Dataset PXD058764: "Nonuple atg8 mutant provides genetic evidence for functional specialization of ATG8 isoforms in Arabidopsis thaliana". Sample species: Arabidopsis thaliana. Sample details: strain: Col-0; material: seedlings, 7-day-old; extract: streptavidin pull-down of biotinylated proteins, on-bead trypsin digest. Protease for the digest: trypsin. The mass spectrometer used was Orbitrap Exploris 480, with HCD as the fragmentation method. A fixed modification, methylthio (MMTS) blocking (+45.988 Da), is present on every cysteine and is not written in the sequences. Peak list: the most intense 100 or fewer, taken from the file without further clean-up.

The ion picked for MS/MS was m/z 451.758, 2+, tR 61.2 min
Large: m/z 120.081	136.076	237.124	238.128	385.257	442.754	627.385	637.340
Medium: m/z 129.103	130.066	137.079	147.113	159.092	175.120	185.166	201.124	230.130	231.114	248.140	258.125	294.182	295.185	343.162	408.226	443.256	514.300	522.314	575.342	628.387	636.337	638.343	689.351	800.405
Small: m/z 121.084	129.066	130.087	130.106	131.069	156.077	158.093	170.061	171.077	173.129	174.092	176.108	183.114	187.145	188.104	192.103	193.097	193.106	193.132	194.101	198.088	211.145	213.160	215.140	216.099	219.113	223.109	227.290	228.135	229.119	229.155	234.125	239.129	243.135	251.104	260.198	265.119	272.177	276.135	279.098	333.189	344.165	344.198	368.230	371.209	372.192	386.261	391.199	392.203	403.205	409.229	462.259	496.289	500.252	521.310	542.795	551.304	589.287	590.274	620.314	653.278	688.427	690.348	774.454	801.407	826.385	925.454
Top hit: QFLEPIR (confidence 0.99)
Mods: none
Molecular formula: C42H67N11O11
Calculated mass: 901.5022 Da
Share of listed intensity explained: 28%
Cleavages seen: 5 of 6
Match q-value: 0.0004
Precursor neutral mass: 901.501 Da
Explained peaks: F immonium at 120.081; F immonium 13C at 121.084; y1-NH3 at 158.093; y1 at 175.120; a2 at 248.140; b2-H2O at 258.125; b2 at 276.135; y3-NH3 at 368.230; b3-H2O at 371.209; b3-NH3 at 372.192; y3 at 385.257; y3 13C at 386.261; p-H2O^2 at 442.754; p-H2O^2 13C at 443.256; y4-H2O at 496.289; b4-H2O at 500.252; y4 at 514.300; y5 at 627.385; y5 13C at 628.387; y6 at 774.454